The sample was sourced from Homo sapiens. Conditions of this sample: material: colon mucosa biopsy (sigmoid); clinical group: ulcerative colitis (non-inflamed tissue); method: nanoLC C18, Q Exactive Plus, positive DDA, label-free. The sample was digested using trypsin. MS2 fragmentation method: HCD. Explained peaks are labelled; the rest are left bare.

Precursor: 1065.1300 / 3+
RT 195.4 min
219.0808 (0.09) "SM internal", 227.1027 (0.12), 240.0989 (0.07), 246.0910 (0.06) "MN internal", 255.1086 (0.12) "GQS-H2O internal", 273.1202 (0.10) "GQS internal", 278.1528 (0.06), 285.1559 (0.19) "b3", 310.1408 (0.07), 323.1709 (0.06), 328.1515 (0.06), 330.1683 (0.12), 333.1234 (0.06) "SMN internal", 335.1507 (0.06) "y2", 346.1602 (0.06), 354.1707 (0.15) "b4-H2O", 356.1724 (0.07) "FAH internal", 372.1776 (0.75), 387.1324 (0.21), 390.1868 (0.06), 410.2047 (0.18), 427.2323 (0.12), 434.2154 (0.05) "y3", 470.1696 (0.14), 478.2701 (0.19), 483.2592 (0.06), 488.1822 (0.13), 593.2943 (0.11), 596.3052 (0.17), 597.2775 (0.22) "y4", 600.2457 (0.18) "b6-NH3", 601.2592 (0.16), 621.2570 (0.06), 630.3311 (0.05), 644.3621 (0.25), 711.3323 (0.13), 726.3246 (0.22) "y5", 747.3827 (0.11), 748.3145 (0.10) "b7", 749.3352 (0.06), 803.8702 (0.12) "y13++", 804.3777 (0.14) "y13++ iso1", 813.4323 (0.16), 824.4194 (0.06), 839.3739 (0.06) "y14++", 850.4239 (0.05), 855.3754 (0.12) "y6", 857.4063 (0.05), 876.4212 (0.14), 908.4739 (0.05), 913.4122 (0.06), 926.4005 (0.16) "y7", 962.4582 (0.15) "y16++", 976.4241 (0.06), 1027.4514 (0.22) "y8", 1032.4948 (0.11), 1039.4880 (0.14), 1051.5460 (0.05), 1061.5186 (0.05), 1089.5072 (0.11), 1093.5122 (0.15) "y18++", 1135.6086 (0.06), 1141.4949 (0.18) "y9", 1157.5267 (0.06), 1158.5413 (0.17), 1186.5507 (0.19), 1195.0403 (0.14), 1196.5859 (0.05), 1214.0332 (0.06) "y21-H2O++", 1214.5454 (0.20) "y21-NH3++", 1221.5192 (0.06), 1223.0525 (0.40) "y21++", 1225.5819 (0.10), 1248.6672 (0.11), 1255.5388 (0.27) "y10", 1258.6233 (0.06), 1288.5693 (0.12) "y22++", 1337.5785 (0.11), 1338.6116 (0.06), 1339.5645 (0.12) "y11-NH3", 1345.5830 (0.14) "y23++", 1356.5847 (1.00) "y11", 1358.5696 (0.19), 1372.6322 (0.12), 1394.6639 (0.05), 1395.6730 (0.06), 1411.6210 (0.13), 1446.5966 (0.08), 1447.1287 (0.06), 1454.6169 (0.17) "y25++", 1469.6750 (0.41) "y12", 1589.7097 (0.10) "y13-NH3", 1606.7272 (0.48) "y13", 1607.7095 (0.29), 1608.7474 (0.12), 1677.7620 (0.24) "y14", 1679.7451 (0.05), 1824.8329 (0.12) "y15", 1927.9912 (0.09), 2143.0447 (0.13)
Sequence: VGQSMNMGSDFDVFAHITNNTAEEYVC(+57.02)R isolated at M+1
P(correct): 0.90
Modified residues: carbamidomethylation on C27
Elemental formula: C134H202N38O47S3
Organism: Homo sapiens
Precursor neutral mass: 3192.368 Da (M+1 peak)
Stretches of unproven order: V1-Q3, S4-M5, G8-D10, F11-D12, C27-R28